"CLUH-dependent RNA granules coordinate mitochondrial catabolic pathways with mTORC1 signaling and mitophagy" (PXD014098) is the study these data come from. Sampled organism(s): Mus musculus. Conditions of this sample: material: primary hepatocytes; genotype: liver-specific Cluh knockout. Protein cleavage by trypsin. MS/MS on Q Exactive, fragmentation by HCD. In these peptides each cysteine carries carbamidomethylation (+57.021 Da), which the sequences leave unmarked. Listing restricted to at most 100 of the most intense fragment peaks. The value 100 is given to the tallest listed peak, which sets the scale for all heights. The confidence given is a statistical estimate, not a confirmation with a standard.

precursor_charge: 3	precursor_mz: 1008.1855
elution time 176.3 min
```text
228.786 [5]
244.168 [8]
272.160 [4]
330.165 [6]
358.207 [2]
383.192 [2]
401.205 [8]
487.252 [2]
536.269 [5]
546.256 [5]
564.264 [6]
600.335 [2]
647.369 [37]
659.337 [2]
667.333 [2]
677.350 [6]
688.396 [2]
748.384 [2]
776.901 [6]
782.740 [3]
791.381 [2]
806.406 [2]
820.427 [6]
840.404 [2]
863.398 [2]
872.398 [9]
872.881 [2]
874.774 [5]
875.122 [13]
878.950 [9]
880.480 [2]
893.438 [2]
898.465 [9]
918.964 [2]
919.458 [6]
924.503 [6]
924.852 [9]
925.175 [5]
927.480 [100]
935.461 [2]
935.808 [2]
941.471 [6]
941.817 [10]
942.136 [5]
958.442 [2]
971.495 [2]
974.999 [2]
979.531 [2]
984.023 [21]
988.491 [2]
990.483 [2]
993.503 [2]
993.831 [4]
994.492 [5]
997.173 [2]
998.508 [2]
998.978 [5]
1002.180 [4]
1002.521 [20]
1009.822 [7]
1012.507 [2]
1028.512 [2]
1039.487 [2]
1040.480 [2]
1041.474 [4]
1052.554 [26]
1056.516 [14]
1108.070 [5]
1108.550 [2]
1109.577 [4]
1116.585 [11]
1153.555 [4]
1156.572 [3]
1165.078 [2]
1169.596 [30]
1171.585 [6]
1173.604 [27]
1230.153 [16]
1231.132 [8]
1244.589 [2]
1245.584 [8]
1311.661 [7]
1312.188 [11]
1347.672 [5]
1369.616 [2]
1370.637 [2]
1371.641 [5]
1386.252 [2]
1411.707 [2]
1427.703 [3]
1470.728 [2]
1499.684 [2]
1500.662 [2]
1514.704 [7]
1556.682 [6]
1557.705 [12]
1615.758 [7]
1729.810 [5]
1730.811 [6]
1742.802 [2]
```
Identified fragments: b3+ at 330.165; b4-H2O+ at 383.192; b4+ at 401.205; a5+ at 536.269; b5-H2O+ at 546.256; b5+ at 564.264; y11++ at 647.369; b6-H2O+ at 659.337; b6+ at 677.350; y13++ at 748.384; y14++ at 776.901; b7+ at 791.381; y16++ at 878.950; y7+ at 880.480; y24+++ at 898.465; y17-NH3++ at 918.964; b8+ at 919.458; y17++ at 927.480; y18-H2O++ at 974.999; y18++ at 984.023; parent-H2O+++ at 1002.180; parent-NH3+++ at 1002.521; a9+ at 1028.512; b9-NH3+ at 1039.487; y19++ at 1052.554; b9+ at 1056.516; y20-NH3++ at 1108.070; y20++ at 1116.585; y21-NH3++ at 1165.078; b10+ at 1169.596; y21++ at 1173.604; y22++ at 1230.153; y23++ at 1311.661; y25++ at 1411.707; b13+ at 1470.728; b16+ at 1729.810; b16+ iso1 at 1730.811
Putative IDs:
1) SLEAYLNQHLPGFGSDSRAVLTVTQYR | very strong, 99%
Modified residues: none; Molecular formula: C134H208N38O42; Organism: Mus musculus; Observed mass: 3021.535 Da; Order taken from the database: S1-L2, G12-F13, S15-D16, S17-V20, L21-R27